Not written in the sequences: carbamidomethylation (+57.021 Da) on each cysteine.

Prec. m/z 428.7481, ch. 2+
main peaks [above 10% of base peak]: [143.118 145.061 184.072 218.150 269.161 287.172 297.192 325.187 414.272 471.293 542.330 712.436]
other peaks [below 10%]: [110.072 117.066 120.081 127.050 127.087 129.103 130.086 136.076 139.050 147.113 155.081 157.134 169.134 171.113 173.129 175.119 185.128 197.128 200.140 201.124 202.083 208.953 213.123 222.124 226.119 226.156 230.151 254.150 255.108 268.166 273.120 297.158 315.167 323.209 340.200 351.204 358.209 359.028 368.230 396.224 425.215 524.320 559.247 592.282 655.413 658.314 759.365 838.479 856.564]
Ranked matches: {"GSGIAGPVAK": "99%"}
Modified residues: none | Chemical formula: C37H65N11O12 | Mass error: +0.3 ppm | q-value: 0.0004 | Protein match: 60S ribosomal protein L23, putative (Tb09.211.2630, Q38DP2) | Residues: 113-122 | Precursor neutral mass: 855.482 Da | Order taken from the database: G1-S2, P7-V8
Fragment assignments:
542.330	y6
471.293	y5
143.118	internal GI-CO
712.436	y8
287.172	a4
184.072	b3-H2O
218.150	y2
414.272	y4
325.187	internal AGPV
145.061	b2
117.066	a2
129.103	y1-H2O
169.134	internal PV-CO
655.413	y7
147.113	y1
226.119	internal AGP
171.113	internal GI
127.050	b2-H2O
130.086	y1-NH3
254.150	internal GPV
202.083	b3
197.128	internal PV
155.081	internal GP
201.124	y2-NH3
200.140	y2-H2O
315.167	b4
268.166	internal PVA
185.128	internal IA
425.215	b6-H2O
297.158	b4-H2O
127.087	internal GP-CO
157.134	internal IA-CO

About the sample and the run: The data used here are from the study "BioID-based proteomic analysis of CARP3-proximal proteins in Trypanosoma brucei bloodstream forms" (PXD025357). The sample originates from Trypanosoma brucei. The sample: material: cells; time: bloodstream form. Digestion was done with trypsin. These spectra were measured on Q Exactive. Charge deconvolution was applied to those fragments whose charge was readable.